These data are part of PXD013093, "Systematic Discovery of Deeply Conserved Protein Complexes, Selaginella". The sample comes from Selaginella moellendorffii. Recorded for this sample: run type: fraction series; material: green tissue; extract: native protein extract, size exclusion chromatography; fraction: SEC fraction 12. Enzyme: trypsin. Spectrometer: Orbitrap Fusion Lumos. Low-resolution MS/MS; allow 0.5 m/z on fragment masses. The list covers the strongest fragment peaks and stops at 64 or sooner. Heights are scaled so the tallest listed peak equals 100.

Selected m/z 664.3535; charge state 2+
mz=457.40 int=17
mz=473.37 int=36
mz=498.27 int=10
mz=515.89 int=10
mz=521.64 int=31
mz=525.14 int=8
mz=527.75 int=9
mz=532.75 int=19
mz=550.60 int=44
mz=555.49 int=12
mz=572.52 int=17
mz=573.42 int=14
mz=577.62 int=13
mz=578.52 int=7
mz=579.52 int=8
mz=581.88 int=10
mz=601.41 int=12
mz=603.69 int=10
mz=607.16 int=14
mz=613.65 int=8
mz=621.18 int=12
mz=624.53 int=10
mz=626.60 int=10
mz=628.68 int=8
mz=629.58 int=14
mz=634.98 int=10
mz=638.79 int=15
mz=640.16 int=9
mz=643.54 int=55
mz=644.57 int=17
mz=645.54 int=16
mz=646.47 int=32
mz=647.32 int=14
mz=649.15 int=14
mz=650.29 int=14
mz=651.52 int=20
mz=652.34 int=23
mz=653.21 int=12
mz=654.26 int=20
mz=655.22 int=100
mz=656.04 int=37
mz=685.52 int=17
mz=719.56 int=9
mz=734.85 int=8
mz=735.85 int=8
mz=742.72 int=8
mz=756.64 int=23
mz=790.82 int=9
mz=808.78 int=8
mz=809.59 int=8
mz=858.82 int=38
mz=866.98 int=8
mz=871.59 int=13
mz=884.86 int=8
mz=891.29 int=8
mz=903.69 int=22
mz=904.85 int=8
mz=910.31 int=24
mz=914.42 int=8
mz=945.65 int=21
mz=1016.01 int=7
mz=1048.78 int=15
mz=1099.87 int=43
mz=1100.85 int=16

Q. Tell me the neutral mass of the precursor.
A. 1326.692 Da, the result of (m/z minus 1.00728) times 2.

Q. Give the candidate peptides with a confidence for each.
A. NNPVFIGEPGVGK
Assignment confidence: confident

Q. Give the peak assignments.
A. 655.22 (prec-H2O++) | 643.54 (y7) | 550.60 (y11++) | 1099.87 (y11) | 756.64 (y8) | 903.69 (y9) | 457.40 (y5) | 685.52 (b6) | 644.57 (y7 iso1) | 572.52 (b5) | 1100.85 (y11 iso1) | 871.59 (b8) | 555.49 (b5-NH3) | 742.72 (b7) | 904.85 (y9 iso1)

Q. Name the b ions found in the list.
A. b5, b6, b7 and b8.